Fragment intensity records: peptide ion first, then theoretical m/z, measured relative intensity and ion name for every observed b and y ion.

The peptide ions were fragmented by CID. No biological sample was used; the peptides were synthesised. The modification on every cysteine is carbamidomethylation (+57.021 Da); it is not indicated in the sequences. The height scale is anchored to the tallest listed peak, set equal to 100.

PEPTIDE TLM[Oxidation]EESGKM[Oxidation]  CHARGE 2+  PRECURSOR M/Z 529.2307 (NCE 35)
166.05	11	y1
215.14	22	b2
294.15	4	y2
351.17	18	y3
362.17	8	b3
422.16	100	y7²⁺
438.20	35	y4
446.71	2	b8²⁺
478.71	12	y8²⁺
491.22	9	b4
567.24	18	y5
620.26	15	b5
696.29	47	y6
707.29	10	b6
764.31	4	b7
843.32	99	y7
892.41	29	b8

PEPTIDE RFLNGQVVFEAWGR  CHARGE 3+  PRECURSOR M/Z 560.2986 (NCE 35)
175.12	2	y1
232.14	21	y2
294.67	1	b5²⁺
358.70	5	b6²⁺
383.19	35	y6²⁺
408.23	50	b7²⁺
417.26	4	b3
418.22	49	y3
432.72	31	y7²⁺
457.76	100	b8²⁺
482.26	11	y8²⁺
489.26	46	y4
531.30	50	b4
546.29	5	y9²⁺
574.80	3	y10²⁺
588.33	1	b5
595.82	59	b10²⁺
618.30	37	y5
631.82	85	y11²⁺
688.36	2	y12²⁺
716.38	22	b6
724.38	55	b12²⁺
752.89	6	b13²⁺
765.37	84	y6
815.45	41	b7
864.44	28	y7
914.52	19	b8
963.50	5	y8
1061.59	1	b9
1261.67	2	b11

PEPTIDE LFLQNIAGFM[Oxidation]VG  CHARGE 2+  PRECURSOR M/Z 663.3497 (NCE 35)
261.16	6	b2
322.14	28	y3
374.24	6	b3
469.21	7	y4
502.30	18	b4
526.23	34	y5
597.27	100	y6
616.35	13	b5
710.35	11	y7
729.43	82	b6
800.47	38	b7
824.40	27	y8
857.49	6	b8
952.46	14	y9
1004.56	52	b9
1151.59	31	b10

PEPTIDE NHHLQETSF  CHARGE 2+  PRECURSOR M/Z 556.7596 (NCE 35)
166.09	5	y1
252.11	8	b2
253.12	33	y2
315.66	2	b5²⁺
354.17	12	y3
380.18	7	b6²⁺
389.17	4	b3
431.21	34	y7²⁺
474.22	100	b8²⁺
483.21	20	y4
502.25	14	b4
611.27	10	y5
630.31	34	b5
724.35	2	y6
759.35	29	b6
860.40	22	b7
861.41	14	y7
947.43	5	b8

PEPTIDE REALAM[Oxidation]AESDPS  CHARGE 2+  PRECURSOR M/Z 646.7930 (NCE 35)
203.10	23	y2
318.13	5	y3
357.19	1	b3
380.19	1	b7²⁺
405.16	5	y4
444.72	6	b8²⁺
470.27	8	b4
488.23	1	b9²⁺
534.20	4	y5
541.31	14	b5
545.75	13	b10²⁺
594.27	18	b11²⁺
605.24	8	y6
688.34	13	b6
752.28	4	y7
759.38	9	b7
823.31	5	y8
888.42	16	b8
936.40	2	y9
975.46	11	b9
1090.48	100	b10

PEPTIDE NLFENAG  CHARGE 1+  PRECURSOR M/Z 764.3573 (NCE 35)
375.20	11	b3
390.16	6	y4
504.25	17	b4
537.23	15	y5
618.29	19	b5
650.31	2	y6
689.33	100	b6

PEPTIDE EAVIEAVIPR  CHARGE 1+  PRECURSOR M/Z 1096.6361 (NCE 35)
385.26	7	y3
413.24	8	b4
484.32	5	y4
542.28	5	b5
555.36	100	y5
613.32	47	b6
684.40	12	y6
712.39	61	b7
797.49	5	y7
825.47	7	b8
896.56	11	y8
922.52	5	b9
967.59	90	y9

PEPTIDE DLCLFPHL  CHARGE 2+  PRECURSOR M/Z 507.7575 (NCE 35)
229.12	14	b2
269.16	24	y2
366.21	35	y3
389.15	54	b3
393.70	100	y6²⁺
442.21	3	b7²⁺
450.24	4	y7²⁺
513.28	30	y4
626.37	65	y5
649.30	22	b5
746.35	1	b6
786.40	53	y6
883.41	2	b7

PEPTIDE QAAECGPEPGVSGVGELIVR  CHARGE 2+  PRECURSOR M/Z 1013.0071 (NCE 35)
387.27	5	y3
400.18	4	b4
500.36	8	y4
543.32	4	y11²⁺
560.21	5	b5
617.23	3	b6
629.40	5	y5
656.37	1	y13²⁺
686.42	30	y6
704.89	3	y14²⁺
714.29	2	b7
733.40	5	y15²⁺
785.49	5	y7
813.42	17	y16²⁺
842.51	19	y8
843.33	30	b8
877.94	7	y17²⁺
913.46	16	y18²⁺
929.54	38	y9
940.38	4	b9
948.98	16	y19²⁺
997.40	4	b10
1028.61	5	y10
1085.63	5	y11
1096.47	8	b11
1182.68	100	y12
1183.50	70	b12
1240.53	1	b13
1311.73	3	y13
1339.59	8	b14
1408.78	17	y14
1465.80	16	y15
1525.66	2	b16
1625.83	8	y16
1638.74	2	b17
1751.83	1	b18
1754.87	2	y17
1850.90	3	b19

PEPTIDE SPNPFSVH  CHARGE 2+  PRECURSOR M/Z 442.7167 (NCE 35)
156.08	12	y1
185.09	25	b2
245.13	1	y4²⁺
255.15	4	y2
293.65	25	y5²⁺
299.14	6	b3
342.18	60	y3
350.67	66	y6²⁺
396.19	2	b4
399.20	37	y7²⁺
489.25	11	y4
543.26	4	b5
586.30	100	y5
700.34	34	y6
729.36	5	b7

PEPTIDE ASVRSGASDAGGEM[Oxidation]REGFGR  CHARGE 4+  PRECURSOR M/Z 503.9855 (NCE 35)
159.08	1	b2
315.17	2	b7²⁺
352.16	2	y9³⁺
358.69	3	b8²⁺
371.17	6	y10³⁺
394.85	12	y11³⁺
414.25	1	b4
416.20	11	b9²⁺
433.19	9	y12³⁺
434.71	5	y7²⁺
436.23	1	y4
451.72	29	b10²⁺
462.20	14	y13³⁺
480.23	8	b11²⁺
483.56	3	b15³⁺
485.88	1	y14³⁺
527.74	14	y9²⁺
545.58	1	b17³⁺
556.25	100	y10²⁺
558.30	2	b6
585.93	4	y17³⁺
591.77	31	y11²⁺
613.61	13	b19³⁺
618.96	25	y18³⁺
629.34	7	b7
647.97	6	y19³⁺
649.28	14	y12²⁺
692.80	5	y13²⁺
716.37	3	b8
831.40	5	b9